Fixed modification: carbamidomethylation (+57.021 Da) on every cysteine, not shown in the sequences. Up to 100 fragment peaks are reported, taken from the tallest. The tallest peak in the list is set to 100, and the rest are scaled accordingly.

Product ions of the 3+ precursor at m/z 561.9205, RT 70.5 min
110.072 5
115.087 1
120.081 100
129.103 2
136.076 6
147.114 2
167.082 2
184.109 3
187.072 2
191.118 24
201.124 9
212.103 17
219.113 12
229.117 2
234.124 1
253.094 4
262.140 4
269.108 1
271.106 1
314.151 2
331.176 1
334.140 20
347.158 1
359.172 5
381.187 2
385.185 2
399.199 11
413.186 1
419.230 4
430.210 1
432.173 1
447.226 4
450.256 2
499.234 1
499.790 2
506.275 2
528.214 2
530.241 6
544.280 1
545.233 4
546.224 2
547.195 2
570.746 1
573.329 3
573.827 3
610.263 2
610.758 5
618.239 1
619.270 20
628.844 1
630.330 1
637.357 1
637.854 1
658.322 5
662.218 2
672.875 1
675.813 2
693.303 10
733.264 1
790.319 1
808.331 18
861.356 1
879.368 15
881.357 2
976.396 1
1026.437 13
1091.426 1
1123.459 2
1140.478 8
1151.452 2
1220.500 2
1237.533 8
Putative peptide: FADLPNFADYMHDK
Confidence: high, 99%
Modifications: none
Error: -0.1 ppm
Cleavages seen: 12 of 13
Protein match: Sucrase-isomaltase, intestinal (si, A0AC58HWA7)
Location: 393-406
Organism: Danio rerio
Observed mass: 1682.740 Da
Residues the ladder does not order: F1-A2
Fragment ions: [(120.081, "F immonium"), (191.118, "a2"), (334.140, "b3"), (619.270, "y10++"), (808.331, "y6"), (212.103, "int PN"), (879.368, "y7"), (1026.437, "y8"), (219.113, "b2"), (399.199, "y3"), (693.303, "y5"), (201.124, "int DL-CO"), (1237.533, "y10"), (1140.478, "y9"), (136.076, "Y immonium"), (530.241, "y4"), (610.758, "y10-NH3++"), (658.322, "b6"), (359.172, "int PNF"), (110.072, "H immonium"), (419.230, "a4"), (262.140, "y2"), (447.226, "b4"), (253.094, "int HD"), (545.233, "int PNFAD"), (184.109, "int PN-CO"), (675.813, "y11++"), (547.195, "int DYMH"), (610.263, "y10-H2O++"), (1220.500, "y10-NH3"), (129.103, "y1-H2O"), (187.072, "int AD"), (1123.459, "y9-NH3"), (381.187, "y3-H2O"), (147.114, "y1"), (229.117, "int DL"), (347.158, "y5++"), (544.280, "b5"), (430.210, "int PNFA"), (630.330, "a6"), (269.108, "int MH"), (570.746, "y9++"), (861.356, "y7-H2O"), (790.319, "y6-H2O"), (432.173, "int YMH")]

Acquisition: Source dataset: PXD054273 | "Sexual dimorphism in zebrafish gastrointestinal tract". The sample was prepared from Danio rerio. Experimental condition: material: gastrointestinal tract. Cleaved with trypsin. Acquisition: HCD on Q Exactive HF.